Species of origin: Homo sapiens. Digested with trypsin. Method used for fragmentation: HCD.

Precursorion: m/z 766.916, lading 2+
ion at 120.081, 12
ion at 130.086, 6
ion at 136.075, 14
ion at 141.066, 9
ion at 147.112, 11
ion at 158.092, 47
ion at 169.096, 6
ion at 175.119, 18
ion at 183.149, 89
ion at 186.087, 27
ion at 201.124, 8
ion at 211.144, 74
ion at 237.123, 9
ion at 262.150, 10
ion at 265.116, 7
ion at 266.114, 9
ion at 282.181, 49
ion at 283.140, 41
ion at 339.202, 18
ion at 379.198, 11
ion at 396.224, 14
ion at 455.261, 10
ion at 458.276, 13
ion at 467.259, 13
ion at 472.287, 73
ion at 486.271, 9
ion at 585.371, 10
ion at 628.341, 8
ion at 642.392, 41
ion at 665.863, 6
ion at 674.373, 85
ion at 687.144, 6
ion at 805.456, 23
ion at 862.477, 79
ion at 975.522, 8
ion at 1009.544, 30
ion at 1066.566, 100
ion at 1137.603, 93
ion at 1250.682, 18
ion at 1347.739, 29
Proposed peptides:
1. [+43.0058]-AAPLAGFGYGLPISR: possible
Peaks accounted for:
y1	175.119
y2	262.150
y4	472.287
y5	585.371
y6	642.392
y7	805.456
y8	862.477
y9	1009.544
y10	1066.566
y11	1137.603
y12	1250.682
y13	1347.739
y13++	674.373
b2	186.087
b3	283.140
b4	396.224
b5	467.259
y4-NH3	455.261
y13-NH3++	665.863
a2	158.092
int AP	169.096
int PL-CO	183.149
int IS	201.124
int PL	211.144
int APL	282.181
int PLAG	339.202
int PLAGF	486.271
immonium F	120.081
immonium Y	136.075